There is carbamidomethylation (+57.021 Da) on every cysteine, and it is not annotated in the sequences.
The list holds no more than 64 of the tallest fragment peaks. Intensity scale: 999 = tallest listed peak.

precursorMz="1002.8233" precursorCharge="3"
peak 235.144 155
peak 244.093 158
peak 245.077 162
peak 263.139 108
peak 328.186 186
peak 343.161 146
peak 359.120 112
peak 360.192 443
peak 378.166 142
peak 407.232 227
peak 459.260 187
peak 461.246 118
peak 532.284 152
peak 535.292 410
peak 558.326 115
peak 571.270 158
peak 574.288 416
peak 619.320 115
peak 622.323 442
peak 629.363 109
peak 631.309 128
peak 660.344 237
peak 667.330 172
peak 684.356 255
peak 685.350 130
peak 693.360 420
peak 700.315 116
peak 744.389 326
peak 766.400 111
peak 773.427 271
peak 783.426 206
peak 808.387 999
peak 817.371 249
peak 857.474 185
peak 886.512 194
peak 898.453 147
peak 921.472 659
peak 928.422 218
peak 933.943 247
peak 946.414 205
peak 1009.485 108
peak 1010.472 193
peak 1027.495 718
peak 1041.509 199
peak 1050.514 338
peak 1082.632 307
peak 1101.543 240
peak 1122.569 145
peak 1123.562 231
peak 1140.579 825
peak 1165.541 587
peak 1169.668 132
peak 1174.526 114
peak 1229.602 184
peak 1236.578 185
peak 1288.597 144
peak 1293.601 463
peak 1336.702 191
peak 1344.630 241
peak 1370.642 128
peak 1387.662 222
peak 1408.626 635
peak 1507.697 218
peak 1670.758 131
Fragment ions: {"y3": 407.232, "y5": 535.292, "y6": 622.323, "y7": 693.360, "y8": 808.387, "y9": 921.472, "y10": 1050.514, "y11": 1165.541, "y12": 1236.578, "y13": 1293.601, "y14": 1408.626, "y15": 1507.697, "y16": 1670.758, "y18 2+": 933.943, "b3": 328.186, "b6": 684.356, "b7": 783.426, "b8": 898.453, "b9": 1027.495, "b10": 1140.579, "b12": 1336.702, "y6-CH4SO": 558.326, "y7-CH4SO": 629.363, "y8-CH4SO": 744.389, "y9-CH4SO": 857.474, "y11-CH4SO": 1101.543, "y13-CH4SO": 1229.602, "y14-CH4SO": 1344.630, "b6-NH3": 667.330, "b7-NH3": 766.400, "b9-H2O": 1009.485, "b9-NH3": 1010.472, "b10-H2O": 1122.569, "b10-NH3": 1123.562, "internal VY-CO": 235.144, "internal NE": 244.093, "internal DE": 245.077, "internal VY": 263.139, "internal DLN": 343.161, "internal DGAD": 359.120, "internal PVY": 360.192, "internal YVD": 378.166, "internal PVYV": 459.260, "internal PVYVD": 574.288, "internal PVYVDG": 631.309}
Assignment: VLDLNEVDEIPVYVDGADEIDASGAM[Oxidation]IK
Conf.: very high, 99%
Alternatives: none close
PTMs: oxidation on M26 | Precursor mass error: +1.8 ppm | Share of listed intensity explained: 79% | Bond coverage: 19 of 27 | Source protein: Ribose-5-phosphate isomerase A (rpiA, Q0K980) | Residues: 71-98 | Species: Cupriavidus necator | Observed mass: 3005.448 Da

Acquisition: The sample is from Cupriavidus necator H16. Sample conditions: strain: H16 (DSM 428); genome: GCA_000009285.2; material: whole cells; setting: chemostat steady state; medium: minimal medium, ammonium limitation (fructose carbon source); dilution rate: 0.25 per hour. The protease used was trypsin. Instrument = Q Exactive HF; fragmentation = HCD.